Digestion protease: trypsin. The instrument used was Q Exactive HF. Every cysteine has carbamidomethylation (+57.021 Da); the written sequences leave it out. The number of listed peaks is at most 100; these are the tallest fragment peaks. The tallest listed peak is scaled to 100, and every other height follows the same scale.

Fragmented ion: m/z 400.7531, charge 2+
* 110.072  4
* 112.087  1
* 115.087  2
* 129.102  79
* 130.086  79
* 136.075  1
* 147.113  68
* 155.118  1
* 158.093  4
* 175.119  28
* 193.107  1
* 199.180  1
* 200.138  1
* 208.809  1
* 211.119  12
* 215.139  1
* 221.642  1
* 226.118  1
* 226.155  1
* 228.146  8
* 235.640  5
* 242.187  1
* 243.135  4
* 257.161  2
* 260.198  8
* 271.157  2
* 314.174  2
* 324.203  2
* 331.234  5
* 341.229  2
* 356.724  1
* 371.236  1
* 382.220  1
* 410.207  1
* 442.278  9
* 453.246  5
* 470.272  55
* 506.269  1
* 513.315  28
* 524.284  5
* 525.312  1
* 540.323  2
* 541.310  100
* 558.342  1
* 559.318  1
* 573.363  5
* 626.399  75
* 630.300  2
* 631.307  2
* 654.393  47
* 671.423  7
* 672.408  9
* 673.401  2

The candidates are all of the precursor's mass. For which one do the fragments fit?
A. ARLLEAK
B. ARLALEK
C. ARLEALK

Answer C: ARLEALK.

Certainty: very strong
Fragment assignments: R-NH3 immonium at 112.087, y1-H2O at 129.102, y1-NH3 at 130.086, y1 at 147.113, b2-NH3 at 211.119, internal LE-CO at 215.139, b2 at 228.146, b4(2+) at 235.640, y2-H2O at 242.187, internal LE at 243.135, y2 at 260.198, b5(2+) at 271.157, internal LEA at 314.174, b3-NH3 at 324.203, y3 at 331.234, b3 at 341.229, y6-NH3(2+) at 356.724, a4 at 442.278, b4-NH3 at 453.246, b4 at 470.272, a5 at 513.315, b5-NH3 at 524.284, b5 at 541.310, y5 at 573.363, a6 at 626.399, b6 at 654.393